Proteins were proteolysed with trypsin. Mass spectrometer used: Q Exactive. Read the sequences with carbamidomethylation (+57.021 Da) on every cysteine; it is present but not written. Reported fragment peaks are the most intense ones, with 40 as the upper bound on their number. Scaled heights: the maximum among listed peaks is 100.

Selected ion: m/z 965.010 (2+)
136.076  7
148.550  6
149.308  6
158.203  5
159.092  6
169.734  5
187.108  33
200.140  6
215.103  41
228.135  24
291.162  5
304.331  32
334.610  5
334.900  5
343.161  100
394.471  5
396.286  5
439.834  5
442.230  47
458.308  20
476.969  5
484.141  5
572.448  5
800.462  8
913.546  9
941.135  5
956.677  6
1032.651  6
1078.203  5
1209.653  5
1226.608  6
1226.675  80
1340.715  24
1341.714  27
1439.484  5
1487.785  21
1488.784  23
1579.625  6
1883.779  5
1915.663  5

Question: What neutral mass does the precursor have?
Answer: (m/z − 1.00728) × 2 = 1928.005 Da.

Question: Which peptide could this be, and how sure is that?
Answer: DVQVFNPSEILNDLVAR
Confidence: 99%

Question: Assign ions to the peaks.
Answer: 458.31 -> y4, 800.46 -> y7, 913.55 -> y8, 1226.68 -> y11, 1340.72 -> y12, 1487.79 -> y13, 215.10 -> b2, 343.16 -> b3, 442.23 -> b4, 1209.65 -> y11-NH3, 187.11 -> a2, 200.14 -> internal VQ-CO, 228.14 -> internal VQ, 1341.71 -> y12 isotope, 1488.78 -> y13 isotope

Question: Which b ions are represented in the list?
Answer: b2, b3 and b4.